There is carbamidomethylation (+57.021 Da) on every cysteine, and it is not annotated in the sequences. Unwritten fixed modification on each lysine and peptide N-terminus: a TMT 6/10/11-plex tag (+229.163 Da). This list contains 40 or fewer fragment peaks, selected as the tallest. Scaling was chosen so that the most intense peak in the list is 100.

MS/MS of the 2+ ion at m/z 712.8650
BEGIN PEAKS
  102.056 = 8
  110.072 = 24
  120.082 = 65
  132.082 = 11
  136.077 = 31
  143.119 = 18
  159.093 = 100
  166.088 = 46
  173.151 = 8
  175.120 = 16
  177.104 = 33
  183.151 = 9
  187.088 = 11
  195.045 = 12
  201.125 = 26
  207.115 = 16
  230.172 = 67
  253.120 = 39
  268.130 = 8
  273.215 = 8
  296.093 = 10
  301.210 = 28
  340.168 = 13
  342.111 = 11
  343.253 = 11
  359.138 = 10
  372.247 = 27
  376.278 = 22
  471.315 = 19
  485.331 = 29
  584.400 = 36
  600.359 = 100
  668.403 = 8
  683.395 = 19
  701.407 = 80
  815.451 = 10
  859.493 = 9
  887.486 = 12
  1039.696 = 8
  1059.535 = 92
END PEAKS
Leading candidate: AALDTWGDISF (confidence 0.99)
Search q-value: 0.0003 | Order taken from the database: G7-D8
Explained peaks: {"159.093": "Imm-W", "600.359": "b4", "1059.535": "b8", "701.407": "b5", "230.172": "cleaved tag", "120.082": "Imm-F", "166.088": "y1", "253.120": "y2", "485.331": "b3", "301.210": "b1", "372.247": "b2", "201.125": "int IS", "683.395": "b5-18", "887.486": "b6", "359.138": "int WGD", "859.493": "a6", "273.215": "a1"}

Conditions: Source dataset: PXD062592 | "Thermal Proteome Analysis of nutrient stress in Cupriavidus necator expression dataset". Source species: Cupriavidus necator H16. Sample details: strain: H16; material: cells. Proteolysis: trypsin. Analysis was carried out on Q Exactive. Multiply charged fragments may be listed at their singly charged m/z, since the data were charge-deconvoluted.